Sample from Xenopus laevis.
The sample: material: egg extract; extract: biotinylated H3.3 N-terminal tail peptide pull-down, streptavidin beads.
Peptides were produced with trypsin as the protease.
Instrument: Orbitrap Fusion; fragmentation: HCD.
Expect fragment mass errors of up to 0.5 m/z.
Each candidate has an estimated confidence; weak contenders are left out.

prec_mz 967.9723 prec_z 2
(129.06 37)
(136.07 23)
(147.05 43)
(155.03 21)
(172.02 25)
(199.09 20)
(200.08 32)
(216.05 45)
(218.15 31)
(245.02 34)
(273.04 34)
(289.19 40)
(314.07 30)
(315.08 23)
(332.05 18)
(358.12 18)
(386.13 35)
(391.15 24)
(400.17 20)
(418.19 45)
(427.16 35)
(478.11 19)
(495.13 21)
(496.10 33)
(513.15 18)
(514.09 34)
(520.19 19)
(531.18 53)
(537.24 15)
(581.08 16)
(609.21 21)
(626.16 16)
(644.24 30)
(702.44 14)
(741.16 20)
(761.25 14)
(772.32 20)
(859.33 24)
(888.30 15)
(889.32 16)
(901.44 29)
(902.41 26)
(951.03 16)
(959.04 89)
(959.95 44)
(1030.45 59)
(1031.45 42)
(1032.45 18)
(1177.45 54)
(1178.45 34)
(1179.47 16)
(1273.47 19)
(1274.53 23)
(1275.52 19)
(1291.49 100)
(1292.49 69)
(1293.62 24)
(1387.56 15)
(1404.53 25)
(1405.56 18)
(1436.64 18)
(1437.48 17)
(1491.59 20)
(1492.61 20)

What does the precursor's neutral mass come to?
From (m/z − 1.00728) × 2 we get 1933.930 Da.

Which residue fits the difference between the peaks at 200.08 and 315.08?
The gap comes to 115.00. The residue that fits is aspartate (D), residue mass 115.03.

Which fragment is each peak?
147.05	y1 +K
218.15	y2 +A
289.19	y3 +A
418.19	y4 +E
772.32	y7 +QIL
901.44	y8 +E
1030.45	y9 +E
1177.45	y10 +F
1491.59	y13 +SLN
200.08	b2 +QA
315.08	b3 +D
644.24	b6 +ESL
1404.53	b12
129.06	y1-H2O
400.17	y4-H2O
427.16	b4-NH3
513.15	b5-H2O
514.09	b5-NH3
626.16	b6-H2O
741.16	b7-NH3
888.30	b8-NH3
1273.47	b11-H2O
1387.56	b12-NH3
172.02	a2
531.18	b5 or y5
1274.53	y11-NH3 or b11-NH3
1291.49	b11 or y11
959.04	precursor-H2O++
1031.45	y9 iso1
1178.45	y10 iso1
1405.56	b12 iso1
1492.61	y13 iso1

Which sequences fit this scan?
QADESLNFEEQILEAAK
Chance of being right: 99%

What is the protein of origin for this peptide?
Talin-1 (XELAEV_18004235mg, A0A974GZT7), residues 2405 to 2421; number of other genes with the same peptide: 3.

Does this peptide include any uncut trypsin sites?
There are none.

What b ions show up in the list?
b2, b3, b6 and b12.

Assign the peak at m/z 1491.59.
The peak at m/z 1491.59 belongs to y13, i.e. the last 13 residues (SLNFEEQILEAAK), charge 1+.